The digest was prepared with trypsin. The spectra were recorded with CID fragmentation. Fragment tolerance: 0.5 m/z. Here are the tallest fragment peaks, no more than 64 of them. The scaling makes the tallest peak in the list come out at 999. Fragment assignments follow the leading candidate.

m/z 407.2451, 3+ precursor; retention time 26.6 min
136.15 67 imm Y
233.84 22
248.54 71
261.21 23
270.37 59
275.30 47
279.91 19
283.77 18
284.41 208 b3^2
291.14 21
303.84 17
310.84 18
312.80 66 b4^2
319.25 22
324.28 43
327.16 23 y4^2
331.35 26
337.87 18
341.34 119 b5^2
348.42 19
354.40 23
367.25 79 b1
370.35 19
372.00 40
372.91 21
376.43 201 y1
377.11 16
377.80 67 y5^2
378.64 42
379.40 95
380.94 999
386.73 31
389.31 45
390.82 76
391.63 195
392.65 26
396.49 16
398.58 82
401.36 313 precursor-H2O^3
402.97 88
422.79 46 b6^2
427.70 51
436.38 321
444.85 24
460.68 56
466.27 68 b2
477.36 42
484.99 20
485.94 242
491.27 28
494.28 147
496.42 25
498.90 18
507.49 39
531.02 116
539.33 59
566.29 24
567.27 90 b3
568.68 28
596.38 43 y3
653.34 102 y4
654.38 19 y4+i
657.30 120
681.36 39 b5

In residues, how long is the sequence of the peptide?
7 amino acid residues.

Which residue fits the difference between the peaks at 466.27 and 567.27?
A residue mass of 101.05, that of threonine (T), matches the observed gap of 101.00.

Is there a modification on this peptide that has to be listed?
Yes, the peptide bears a TMT 6/10/11-plex tag on the N-terminus and a TMT 6/10/11-plex tag on K7.

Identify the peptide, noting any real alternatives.
[TMT6plex]-HVTGGYK[TMT6plex]
Match confidence: firm

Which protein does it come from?
Sorting nexin-30 (Snx30, Q8CE50), residues 228 to 234.

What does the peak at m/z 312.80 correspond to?
What appears at m/z 312.80 is b4^2, namely the first 4 residues (HVTG), charge 2+.

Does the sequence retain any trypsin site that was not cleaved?
Missed sites: 0.